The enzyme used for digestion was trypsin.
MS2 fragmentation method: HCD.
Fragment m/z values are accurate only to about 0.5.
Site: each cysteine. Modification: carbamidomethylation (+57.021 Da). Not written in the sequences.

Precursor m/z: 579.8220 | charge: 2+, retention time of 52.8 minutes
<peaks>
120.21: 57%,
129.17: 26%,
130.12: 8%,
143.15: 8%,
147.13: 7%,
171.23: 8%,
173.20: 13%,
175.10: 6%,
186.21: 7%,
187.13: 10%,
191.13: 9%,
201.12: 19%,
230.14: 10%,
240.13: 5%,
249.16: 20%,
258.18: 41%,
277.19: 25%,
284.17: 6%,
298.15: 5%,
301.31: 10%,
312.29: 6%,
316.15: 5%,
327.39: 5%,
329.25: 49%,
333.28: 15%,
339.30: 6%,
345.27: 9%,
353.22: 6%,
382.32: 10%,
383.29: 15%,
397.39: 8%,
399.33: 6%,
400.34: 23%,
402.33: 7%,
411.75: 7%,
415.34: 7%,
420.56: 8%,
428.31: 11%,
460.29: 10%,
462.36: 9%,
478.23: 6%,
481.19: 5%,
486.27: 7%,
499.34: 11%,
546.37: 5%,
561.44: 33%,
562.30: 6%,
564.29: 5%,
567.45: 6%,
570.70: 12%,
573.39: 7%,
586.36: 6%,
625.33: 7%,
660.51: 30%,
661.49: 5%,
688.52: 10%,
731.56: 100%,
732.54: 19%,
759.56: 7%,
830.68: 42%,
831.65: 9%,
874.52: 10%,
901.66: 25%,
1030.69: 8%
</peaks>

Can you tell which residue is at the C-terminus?
Lysine, written K.

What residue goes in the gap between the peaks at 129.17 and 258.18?
The difference is 129.01, which corresponds to glutamate (E), residue mass 129.04.

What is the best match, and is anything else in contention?
- AGEAVAVVESVK, probability 99%

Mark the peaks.
mz,ion
731.56,y7
329.25,b4
830.68,y8
258.18,b3
561.44,y5
660.51,y6
129.17,b2
901.66,y9
400.34,a5
732.54,y7 isotope
333.28,y3
428.31,b5
499.34,b6
230.14,a3
301.31,a4
831.65,y8 isotope
462.36,y4
1030.69,y10
147.13,y1
562.30,y5 isotope
661.49,y6 isotope
240.13,b3-H2O

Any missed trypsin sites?
There are none.

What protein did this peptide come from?
Glycine cleavage system H protein (gcvH, Q9RTF3), residues 50 to 61.